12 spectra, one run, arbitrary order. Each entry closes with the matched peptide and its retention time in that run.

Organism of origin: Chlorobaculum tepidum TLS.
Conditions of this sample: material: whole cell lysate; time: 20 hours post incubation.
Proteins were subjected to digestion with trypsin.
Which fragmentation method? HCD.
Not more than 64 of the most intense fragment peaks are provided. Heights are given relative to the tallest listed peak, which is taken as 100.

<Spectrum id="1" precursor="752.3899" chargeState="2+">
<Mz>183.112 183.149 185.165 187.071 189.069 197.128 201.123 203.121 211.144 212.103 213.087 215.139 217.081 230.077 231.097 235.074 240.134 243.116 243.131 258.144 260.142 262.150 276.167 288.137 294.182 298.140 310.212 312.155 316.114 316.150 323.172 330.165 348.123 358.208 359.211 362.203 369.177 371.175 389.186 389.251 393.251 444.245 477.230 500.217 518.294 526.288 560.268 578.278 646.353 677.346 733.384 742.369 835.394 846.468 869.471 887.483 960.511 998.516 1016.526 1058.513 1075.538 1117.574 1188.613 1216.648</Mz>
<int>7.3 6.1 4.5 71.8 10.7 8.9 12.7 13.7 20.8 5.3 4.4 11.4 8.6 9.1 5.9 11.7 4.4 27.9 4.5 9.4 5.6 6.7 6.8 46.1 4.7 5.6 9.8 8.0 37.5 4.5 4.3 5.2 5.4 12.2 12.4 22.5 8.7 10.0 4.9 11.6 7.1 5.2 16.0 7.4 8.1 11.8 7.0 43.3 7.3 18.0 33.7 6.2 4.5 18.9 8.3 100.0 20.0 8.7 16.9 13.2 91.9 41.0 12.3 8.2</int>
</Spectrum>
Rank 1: VGMVTEPLVTDSQK, probability 0.99
Assignments: 887.483 is y8, 288.137 is b3, 578.278 is y5, 1117.574 is y10, 362.203 is y3, 677.346 is y6, 1016.526 is y9, 477.230 is y4, 526.288 is internal-PLVTD, 310.212 is internal-PLV, 258.144 is y2-NH3, 998.516 is y9-H2O, 869.471 is y8-H2O, 1216.648 is y11, 312.155 is internal-VTE-H2O, 560.268 is y5-H2O, 260.142 is a3, 298.140 is internal-VTD-H2O, 444.245 is y8++, 330.165 is internal-VTE, 389.186 is internal-GMVT, 316.150 is internal-VTD
tR = 95.9 min

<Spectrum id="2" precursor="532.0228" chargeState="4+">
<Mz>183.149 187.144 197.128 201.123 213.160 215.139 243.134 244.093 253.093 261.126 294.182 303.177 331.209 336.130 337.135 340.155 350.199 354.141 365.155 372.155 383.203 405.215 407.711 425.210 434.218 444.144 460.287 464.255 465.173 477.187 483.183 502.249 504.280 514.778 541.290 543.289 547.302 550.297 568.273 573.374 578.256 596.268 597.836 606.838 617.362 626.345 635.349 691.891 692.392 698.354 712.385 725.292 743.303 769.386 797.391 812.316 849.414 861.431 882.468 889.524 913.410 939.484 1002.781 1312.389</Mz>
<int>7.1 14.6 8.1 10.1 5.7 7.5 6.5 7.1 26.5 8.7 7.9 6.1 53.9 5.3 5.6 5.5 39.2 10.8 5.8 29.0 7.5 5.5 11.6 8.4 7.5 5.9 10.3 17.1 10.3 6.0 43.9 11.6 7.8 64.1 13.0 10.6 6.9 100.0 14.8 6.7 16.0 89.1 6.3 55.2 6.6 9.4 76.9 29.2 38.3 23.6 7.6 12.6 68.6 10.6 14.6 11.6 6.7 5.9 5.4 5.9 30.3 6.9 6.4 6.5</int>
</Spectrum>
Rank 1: DHTELM(+15.99)LGLATIDRPDGVR, probability 0.99
Assignments: 550.297 is y10++, 596.268 is b5, 635.349 is y12++, 743.303 is b6, 514.778 is y9++, 606.838 is y11++, 331.209 is y3, 483.183 is b4, 350.199 is y6++, 692.392 is y13++ isotope, 913.410 is b8, 691.891 is y13++, 372.155 is b6++, 253.093 is b2, 464.255 is y8++, 578.256 is b5-H2O, 568.273 is a5, 187.144 is internal-TI-CO, 797.391 is y7-NH3, 541.290 is y10-H2O++, 725.292 is b6-H2O, 407.711 is y7++, 354.141 is b3, 543.289 is y5, 465.173 is b4-H2O, 626.345 is y12-H2O++, 261.126 is internal-LM(+15.99), 197.128 is internal-TI-H2O, 215.139 is internal-TI, 849.414 is b8-CH4SO, 243.134 is internal-EL, 597.836 is y11-H2O++, 336.130 is b3-H2O
tR = 123.0 min

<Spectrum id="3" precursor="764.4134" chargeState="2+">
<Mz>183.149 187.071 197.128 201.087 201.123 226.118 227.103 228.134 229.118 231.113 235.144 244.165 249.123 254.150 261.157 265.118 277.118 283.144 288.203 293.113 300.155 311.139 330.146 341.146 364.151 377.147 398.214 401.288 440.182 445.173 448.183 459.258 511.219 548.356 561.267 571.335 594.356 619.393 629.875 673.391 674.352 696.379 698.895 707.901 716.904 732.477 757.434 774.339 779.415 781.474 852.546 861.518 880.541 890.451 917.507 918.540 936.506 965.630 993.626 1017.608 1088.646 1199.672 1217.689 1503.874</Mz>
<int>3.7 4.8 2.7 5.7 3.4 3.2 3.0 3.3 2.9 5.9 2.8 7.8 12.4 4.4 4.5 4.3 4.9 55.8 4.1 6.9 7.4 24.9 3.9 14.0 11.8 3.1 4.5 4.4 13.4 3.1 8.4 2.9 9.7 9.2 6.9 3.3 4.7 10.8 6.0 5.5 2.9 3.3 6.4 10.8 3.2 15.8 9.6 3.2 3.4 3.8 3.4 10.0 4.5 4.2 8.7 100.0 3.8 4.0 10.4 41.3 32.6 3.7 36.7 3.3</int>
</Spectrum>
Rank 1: FYEAVGELAFIIR, probability 0.99
Assignments: 918.540 is y8, 283.144 is a2, 1017.608 is y9, 1217.689 is y11, 1088.646 is y10, 311.139 is b2, 732.477 is y6, 440.182 is b3, 364.151 is internal-YEA, 619.393 is y5, 861.518 is y7, 511.219 is b4, 548.356 is y4, 300.155 is internal-EAV, 293.113 is internal-YE, 201.087 is internal-EA, 187.071 is internal-GE, 401.288 is y3, 265.118 is internal-YE-CO, 288.203 is y2, 1199.672 is y11-H2O, 228.134 is internal-AVG
Probable second peptide in the scan: RIPGFPIVLHGASSVPQDLVQM(+15.99)INAHGGK (4+, m/z 764.41): 261.157 is y3, 398.214 is y4, 571.335 is b5, 696.379 is y7, 781.474 is b7, 880.541 is b8, 993.626 is b9
tR = 172.7 min

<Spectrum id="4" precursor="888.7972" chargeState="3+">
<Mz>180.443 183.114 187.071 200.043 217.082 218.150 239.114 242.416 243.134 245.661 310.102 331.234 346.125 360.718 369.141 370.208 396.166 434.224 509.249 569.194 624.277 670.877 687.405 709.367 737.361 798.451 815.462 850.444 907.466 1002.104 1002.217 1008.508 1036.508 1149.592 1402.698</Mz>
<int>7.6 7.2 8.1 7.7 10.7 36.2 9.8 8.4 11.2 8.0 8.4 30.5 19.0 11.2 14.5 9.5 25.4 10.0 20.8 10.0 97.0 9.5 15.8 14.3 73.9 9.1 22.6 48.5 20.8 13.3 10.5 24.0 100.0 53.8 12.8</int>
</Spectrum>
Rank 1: (-17.03)-QFHLDLIGELIESEELQQEVIAK, probability 0.99
Assignments: 1036.508 is b9, 624.277 is b5, 737.361 is b6, 1149.592 is b10, 850.444 is b7, 218.150 is y2, 331.234 is y3, 396.166 is b3, 1008.508 is a9, 815.462 is y7, 509.249 is b4, 907.466 is b8, 346.125 is internal-ESE, 687.405 is y6, 709.367 is a6, 1402.698 is y12, 243.134 is internal-EL, 217.082 is internal-ES, 370.208 is internal-LQQ, 187.071 is internal-GE
tR = 192.9 min

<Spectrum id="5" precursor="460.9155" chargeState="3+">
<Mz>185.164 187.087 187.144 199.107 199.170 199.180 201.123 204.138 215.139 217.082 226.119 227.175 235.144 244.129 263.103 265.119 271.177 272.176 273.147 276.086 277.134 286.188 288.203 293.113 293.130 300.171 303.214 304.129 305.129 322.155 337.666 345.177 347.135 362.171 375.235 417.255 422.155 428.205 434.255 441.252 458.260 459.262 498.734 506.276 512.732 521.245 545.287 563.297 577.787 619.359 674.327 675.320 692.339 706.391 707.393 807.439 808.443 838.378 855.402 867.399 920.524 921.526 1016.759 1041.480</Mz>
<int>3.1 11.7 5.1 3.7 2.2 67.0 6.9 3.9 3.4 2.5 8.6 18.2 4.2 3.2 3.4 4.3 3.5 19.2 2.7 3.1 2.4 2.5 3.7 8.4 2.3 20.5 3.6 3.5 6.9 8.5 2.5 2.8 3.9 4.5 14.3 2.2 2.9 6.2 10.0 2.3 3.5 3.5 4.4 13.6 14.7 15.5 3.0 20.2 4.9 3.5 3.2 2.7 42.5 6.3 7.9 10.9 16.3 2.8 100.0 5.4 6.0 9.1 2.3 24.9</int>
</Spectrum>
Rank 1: LLLWYEEMKR, probability 0.99
Assignments: 855.402 is y6, 199.180 is a2, 692.339 is y5, 1041.480 is y7, 300.171 is internal-LW, 563.297 is y4, 272.176 is internal-LW-CO, 227.175 is b2, 521.245 is y7++, 512.732 is y7-NH3++, 434.255 is y3, 293.113 is internal-YE, 428.205 is y6++, 577.787 is y8++, 265.119 is internal-YE-CO, 303.214 is y2, 674.327 is y5-H2O, 545.287 is y4-H2O, 422.155 is internal-YEE, 838.378 is y6-NH3, 273.147 is y4-H2O++, 675.320 is y5-NH3, 337.666 is y5-H2O++, 286.188 is y2-NH3
Probable second peptide in the scan: ITDKLTSLMSLR (3+, m/z 459.93): 215.139 is b2, 288.203 is y2, 375.235 is y3, 458.260 is b4, 506.276 is y4, 619.359 is y5, 706.391 is y6, 807.439 is y7, 920.524 is y8
tR = 129.9 min

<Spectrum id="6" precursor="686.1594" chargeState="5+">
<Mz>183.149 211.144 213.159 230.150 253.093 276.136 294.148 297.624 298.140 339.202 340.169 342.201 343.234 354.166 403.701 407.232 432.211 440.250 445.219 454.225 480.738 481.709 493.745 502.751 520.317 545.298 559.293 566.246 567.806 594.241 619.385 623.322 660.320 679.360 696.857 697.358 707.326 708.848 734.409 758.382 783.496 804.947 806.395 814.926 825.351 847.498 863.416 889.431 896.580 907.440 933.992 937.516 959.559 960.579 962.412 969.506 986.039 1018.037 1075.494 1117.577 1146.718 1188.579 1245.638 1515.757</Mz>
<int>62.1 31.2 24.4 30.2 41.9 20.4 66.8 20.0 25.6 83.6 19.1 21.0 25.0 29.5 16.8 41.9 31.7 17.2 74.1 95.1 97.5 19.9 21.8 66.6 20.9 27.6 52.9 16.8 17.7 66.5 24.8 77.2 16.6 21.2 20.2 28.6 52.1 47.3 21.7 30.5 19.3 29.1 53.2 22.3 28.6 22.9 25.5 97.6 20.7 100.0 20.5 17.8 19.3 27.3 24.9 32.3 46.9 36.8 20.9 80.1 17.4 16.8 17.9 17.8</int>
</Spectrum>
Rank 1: DHFGHLVTPIQFPAEEGFGHHILIDVLLM(+15.99)K, probability 0.99
Assignments: 907.440 is b8, 889.431 is b8-H2O, 454.225 is b8++, 339.202 is internal-PIQ, 1117.577 is b10, 623.322 is b11++, 445.219 is b8-H2O++, 294.148 is y2, 502.751 is b9++, 594.241 is b5, 183.149 is internal-PI-CO, 806.395 is b7, 559.293 is b10++, 707.326 is b6, 986.039 is y18-CH4SO++, 253.093 is b2, 407.232 is y3, 1018.037 is y18++, 969.506 is y17++, 211.144 is internal-PI, 230.150 is y2-CH4SO, 354.166 is b6++, 804.947 is y14++, 697.358 is b12++ isotope, 960.579 is y8, 298.140 is internal-PAE, 343.234 is y3-CH4SO, 619.385 is y5, 213.159 is internal-LV, 847.498 is y7, 493.745 is b9-H2O++, 734.409 is y6, 342.201 is internal-LID, 520.317 is y4, 896.580 is y8-CH4SO, 933.992 is y16++, 276.136 is y2-H2O, 696.857 is b12++, 297.624 is b5++, 783.496 is y7-CH4SO, 1245.638 is b11, 937.516 is y17-CH4SO++, 1146.718 is y10-CH4SO, 440.250 is internal-TPIQ, 566.246 is a5, 403.701 is b7++
tR = 188.1 min

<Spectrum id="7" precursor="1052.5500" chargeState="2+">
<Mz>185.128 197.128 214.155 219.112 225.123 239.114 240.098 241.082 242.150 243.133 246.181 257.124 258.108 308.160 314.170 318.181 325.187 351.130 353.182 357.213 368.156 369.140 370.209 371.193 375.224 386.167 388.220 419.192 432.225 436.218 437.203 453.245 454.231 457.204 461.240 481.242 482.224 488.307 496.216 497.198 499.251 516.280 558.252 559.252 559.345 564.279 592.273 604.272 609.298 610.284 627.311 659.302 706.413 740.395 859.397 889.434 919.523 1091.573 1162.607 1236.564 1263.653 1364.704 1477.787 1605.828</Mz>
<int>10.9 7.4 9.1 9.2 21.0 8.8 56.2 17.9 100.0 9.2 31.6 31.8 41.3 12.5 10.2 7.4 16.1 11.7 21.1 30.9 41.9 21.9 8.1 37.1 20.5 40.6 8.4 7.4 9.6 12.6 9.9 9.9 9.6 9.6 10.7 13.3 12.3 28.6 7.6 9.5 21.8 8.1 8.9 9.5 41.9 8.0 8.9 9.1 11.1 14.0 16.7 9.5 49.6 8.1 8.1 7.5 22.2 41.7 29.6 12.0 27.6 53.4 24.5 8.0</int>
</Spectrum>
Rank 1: LQEQQLTTAGDNVFALEVK, probability 0.99
Assignments: 242.150 is b2, 240.098 is internal-QE-H2O, 1364.704 is y13, 706.413 is y6, 368.156 is internal-QEQ-H2O, 559.345 is y5, 1091.573 is y10, 258.108 is internal-QE, 386.167 is internal-QEQ, 371.193 is b3, 257.124 is internal-QQ, 246.181 is y2, 357.213 is y3-H2O, 1162.607 is y11, 488.307 is y4, 1263.653 is y12, 1477.787 is y14, 919.523 is y8, 499.251 is b4, 353.182 is b3-H2O, 225.123 is b2-NH3, 375.224 is y3, 627.311 is b5, 610.284 is b5-NH3, 481.242 is b4-H2O, 482.224 is b4-NH3, 609.298 is b5-H2O, 185.128 is internal-AL, 461.240 is internal-FALE, 314.170 is internal-ALE, 432.225 is internal-NVFA, 219.112 is internal-FA, 243.133 is internal-LE, 214.155 is a2, 740.395 is b6, 370.209 is internal-QQL, 318.181 is internal-VFA
tR = 135.1 min

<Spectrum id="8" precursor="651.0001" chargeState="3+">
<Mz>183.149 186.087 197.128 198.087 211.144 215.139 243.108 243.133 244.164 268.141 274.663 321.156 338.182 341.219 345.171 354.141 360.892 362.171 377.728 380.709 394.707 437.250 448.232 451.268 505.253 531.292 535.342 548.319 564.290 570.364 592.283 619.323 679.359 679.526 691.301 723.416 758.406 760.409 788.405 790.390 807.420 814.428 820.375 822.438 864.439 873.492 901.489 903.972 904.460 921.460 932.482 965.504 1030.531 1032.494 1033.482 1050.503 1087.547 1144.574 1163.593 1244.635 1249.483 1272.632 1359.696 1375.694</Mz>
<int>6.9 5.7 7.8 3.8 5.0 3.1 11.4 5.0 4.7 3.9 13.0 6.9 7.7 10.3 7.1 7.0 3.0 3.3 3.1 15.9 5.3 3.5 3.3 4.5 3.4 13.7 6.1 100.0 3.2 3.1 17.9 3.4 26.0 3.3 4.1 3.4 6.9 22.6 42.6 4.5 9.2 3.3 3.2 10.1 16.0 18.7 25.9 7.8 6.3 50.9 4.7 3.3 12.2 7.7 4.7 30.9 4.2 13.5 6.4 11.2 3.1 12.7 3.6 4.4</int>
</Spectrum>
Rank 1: SGYQRPVIEGGQMPIYR, probability 0.99
Assignments: 548.319 is y4, 921.460 is y8, 788.405 is b7, 1050.503 is y9, 679.359 is y5, 901.489 is b8, 760.409 is a7, 873.492 is a8, 592.283 is b5, 864.439 is y7, 531.292 is y4-NH3, 1144.574 is b11, 274.663 is y4++, 1272.632 is b12, 1030.531 is b9, 243.108 is internal-GGQ, 1244.635 is y11-H2O, 822.438 is y14++, 807.420 is y6, 903.972 is y15++, 197.128 is internal-PV, 338.182 is y2, 1032.494 is y9-H2O, 345.171 is b6++, 183.149 is internal-PI-CO, 758.406 is y13++, 321.156 is y2-NH3, 1163.593 is y10, 186.087 is internal-GQ, 394.707 is b7++, 243.133 is internal-IE, 211.144 is internal-PI, 932.482 is y16++, 1033.482 is y9-NH3, 451.268 is y3, 790.390 is y6-NH3, 1087.547 is b10, 505.253 is internal-GYQR, 448.232 is internal-YQR, 564.290 is a5, 215.139 is internal-IE-CO
tR = 102.0 min

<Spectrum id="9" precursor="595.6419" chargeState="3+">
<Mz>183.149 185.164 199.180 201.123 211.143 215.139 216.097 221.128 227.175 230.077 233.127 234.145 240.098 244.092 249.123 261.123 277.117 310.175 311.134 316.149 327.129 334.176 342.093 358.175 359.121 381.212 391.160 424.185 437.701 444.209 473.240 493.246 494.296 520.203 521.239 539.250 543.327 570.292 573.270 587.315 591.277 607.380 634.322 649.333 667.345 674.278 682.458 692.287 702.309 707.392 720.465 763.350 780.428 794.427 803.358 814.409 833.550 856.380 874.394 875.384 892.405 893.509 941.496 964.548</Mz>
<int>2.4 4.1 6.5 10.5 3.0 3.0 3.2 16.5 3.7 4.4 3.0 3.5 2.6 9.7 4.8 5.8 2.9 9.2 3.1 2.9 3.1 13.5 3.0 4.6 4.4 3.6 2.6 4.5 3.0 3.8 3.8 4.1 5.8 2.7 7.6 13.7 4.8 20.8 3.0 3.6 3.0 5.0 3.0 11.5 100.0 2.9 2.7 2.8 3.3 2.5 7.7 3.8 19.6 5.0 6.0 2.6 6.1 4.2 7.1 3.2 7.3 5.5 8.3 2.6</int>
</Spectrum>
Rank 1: SLDQFETAILPPYYK, probability 0.99
Assignments: 667.345 is y5, 570.292 is y4, 780.428 is y6, 334.176 is y5++, 201.123 is b2, 244.092 is internal-DQ, 310.175 is y2, 521.239 is internal-PPYY, 892.405 is b8, 874.394 is b8-H2O, 199.180 is internal-IL-CO, 803.358 is b7-H2O, 261.123 is internal-PY, 893.509 is y7, 249.123 is internal-FE-CO, 358.175 is internal-PPY, 424.185 is internal-PYY, 444.209 is b4, 473.240 is y3, 227.175 is internal-IL, 702.309 is b6-H2O, 216.097 is internal-DQ-CO, 875.384 is b8-NH3, 573.270 is b5-H2O, 211.143 is internal-LP, 233.127 is internal-PY-CO, 591.277 is b5, 316.149 is b3, 277.117 is internal-FE, 520.203 is internal-DQFE, 964.548 is y8, 391.160 is internal-DQF, 183.149 is internal-LP-CO
Probable second peptide in the scan: NDELLIIFSK (2+, m/z 596.33): 230.077 is b2, 234.145 is y2, 359.121 is b3, 381.212 is y3, 494.296 is y4, 607.380 is y5, 720.465 is y6, 833.550 is y7
tR = 152.3 min

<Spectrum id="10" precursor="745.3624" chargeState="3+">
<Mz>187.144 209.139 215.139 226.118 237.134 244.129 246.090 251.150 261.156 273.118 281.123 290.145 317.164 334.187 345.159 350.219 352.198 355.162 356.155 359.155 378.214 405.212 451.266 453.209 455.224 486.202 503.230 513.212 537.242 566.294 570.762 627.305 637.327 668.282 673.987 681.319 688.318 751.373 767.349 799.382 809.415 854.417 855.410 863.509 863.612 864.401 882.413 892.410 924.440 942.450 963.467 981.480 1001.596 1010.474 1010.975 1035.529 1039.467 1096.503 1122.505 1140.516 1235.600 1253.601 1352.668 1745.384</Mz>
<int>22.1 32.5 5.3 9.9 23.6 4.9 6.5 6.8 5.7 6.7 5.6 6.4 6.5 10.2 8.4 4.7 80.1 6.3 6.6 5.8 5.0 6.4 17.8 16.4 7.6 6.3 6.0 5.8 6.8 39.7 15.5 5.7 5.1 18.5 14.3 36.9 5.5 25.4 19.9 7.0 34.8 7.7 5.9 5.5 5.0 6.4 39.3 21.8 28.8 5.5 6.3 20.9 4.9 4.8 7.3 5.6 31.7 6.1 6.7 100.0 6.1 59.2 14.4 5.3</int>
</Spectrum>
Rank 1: TLHVGEGGMVITDDKDIYDR, probability 0.99
Assignments: 1140.516 is y9, 352.198 is b3, 1253.601 is y10, 566.294 is y4, 882.413 is b9, 681.319 is y5, 809.415 is y6, 209.139 is internal-HV-CO, 1039.467 is y8, 924.440 is y7, 751.373 is b8, 237.134 is internal-HV, 187.144 is a2, 892.410 is y16++, 981.480 is b10, 451.266 is b4, 453.209 is y3, 570.762 is y9++, 1352.668 is y11, 673.987 is y18+++, 334.187 is b3-H2O, 345.159 is internal-GGMV, 854.417 is a9, 1010.975 is y18++ isotope, 799.382 is y14++, 251.150 is internal-LH, 273.118 is y2-NH3, 1122.505 is y9-H2O, 246.090 is internal-GGM, 864.401 is b9-H2O, 405.212 is y6++, 290.145 is y2, 963.467 is b10-H2O, 1235.600 is y10-H2O, 359.155 is internal-DDK, 627.305 is y10++, 215.139 is b2, 637.327 is b6, 244.129 is internal-DK, 1010.474 is y18++, 350.219 is internal-LHV
tR = 108.1 min

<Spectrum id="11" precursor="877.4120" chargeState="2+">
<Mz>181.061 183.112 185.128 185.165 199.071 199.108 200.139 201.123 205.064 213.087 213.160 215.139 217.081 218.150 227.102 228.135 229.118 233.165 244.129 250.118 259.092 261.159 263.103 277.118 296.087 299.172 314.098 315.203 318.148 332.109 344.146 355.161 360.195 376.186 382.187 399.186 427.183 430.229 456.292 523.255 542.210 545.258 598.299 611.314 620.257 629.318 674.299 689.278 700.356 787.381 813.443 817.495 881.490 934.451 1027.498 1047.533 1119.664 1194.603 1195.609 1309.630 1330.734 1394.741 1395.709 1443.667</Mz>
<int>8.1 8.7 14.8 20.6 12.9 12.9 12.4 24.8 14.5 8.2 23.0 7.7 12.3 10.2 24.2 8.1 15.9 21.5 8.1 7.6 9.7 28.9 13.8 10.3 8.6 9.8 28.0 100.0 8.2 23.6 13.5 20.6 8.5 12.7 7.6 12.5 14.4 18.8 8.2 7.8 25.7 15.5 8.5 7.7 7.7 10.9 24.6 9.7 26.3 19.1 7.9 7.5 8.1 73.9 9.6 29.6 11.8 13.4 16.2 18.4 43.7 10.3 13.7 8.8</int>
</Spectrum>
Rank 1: ESDLDFIFIEDDPAK, probability 0.99
Assignments: 315.203 is y3, 934.451 is y8, 1047.533 is y9, 261.159 is internal-FI, 314.098 is b3-H2O, 542.210 is b5-H2O, 201.123 is y2-NH3, 674.299 is y6, 332.109 is b3, 233.165 is internal-FI-CO, 787.381 is y7, 430.229 is y4, 1309.630 is y11, 1195.609 is y10 isotope, 229.118 is internal-DL, 545.258 is y5, 427.183 is b4-H2O, 263.103 is internal-DF, 344.146 is internal-DLD, 1194.603 is y10, 199.071 is b2-H2O, 376.186 is internal-LDF, 200.139 is y2-H2O, 217.081 is b2, 218.150 is y2, 689.278 is b6-H2O, 213.087 is internal-DP, 523.255 is internal-DFIF
Probable second peptide in the scan: GM(+15.99)LNPEQVEEFYPELRDPDMESAIAMVHSR (4+, m/z 877.40): 205.064 is b2, 318.148 is b3, 629.318 is y5, 700.356 is y6, 813.443 is y7, 1443.667 is y13
tR = 156.8 min

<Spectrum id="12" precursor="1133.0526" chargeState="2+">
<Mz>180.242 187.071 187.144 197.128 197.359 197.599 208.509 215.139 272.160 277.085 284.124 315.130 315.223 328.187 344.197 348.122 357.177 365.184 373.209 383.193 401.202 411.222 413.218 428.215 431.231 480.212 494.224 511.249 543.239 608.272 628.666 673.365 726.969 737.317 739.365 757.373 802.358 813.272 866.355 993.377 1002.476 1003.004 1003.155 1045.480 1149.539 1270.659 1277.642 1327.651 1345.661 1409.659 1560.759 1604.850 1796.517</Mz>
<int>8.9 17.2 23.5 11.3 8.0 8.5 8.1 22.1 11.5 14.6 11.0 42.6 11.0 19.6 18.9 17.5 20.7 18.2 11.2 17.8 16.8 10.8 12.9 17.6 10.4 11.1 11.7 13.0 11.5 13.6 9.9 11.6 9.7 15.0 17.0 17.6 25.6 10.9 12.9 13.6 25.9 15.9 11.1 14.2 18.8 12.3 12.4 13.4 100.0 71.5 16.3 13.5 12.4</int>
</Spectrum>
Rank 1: TLGEQIDVPVFSIEEQDAM(+15.99)K, probability 0.99
Assignments: 1345.661 is y12-CH4SO, 1409.659 is y12, 315.130 is internal-GEQ, 1002.476 is y9-CH4SO, 802.358 is y7-CH4SO, 187.144 is a2, 215.139 is b2, 357.177 is internal-QID, 328.187 is internal-IDV, 344.197 is internal-PVF, 1149.539 is y10-CH4SO, 365.184 is y3, 383.193 is b4-H2O, 757.373 is b7, 428.215 is internal-LGEQ, 739.365 is b7-H2O, 401.202 is b4, 737.317 is y6, 608.272 is y5, 511.249 is b5-H2O, 866.355 is y7, 272.160 is b3, 197.128 is b2-H2O, 373.209 is a4, 480.212 is y4, 411.222 is internal-DVPV, 431.231 is internal-PVFS
tR = 148.6 min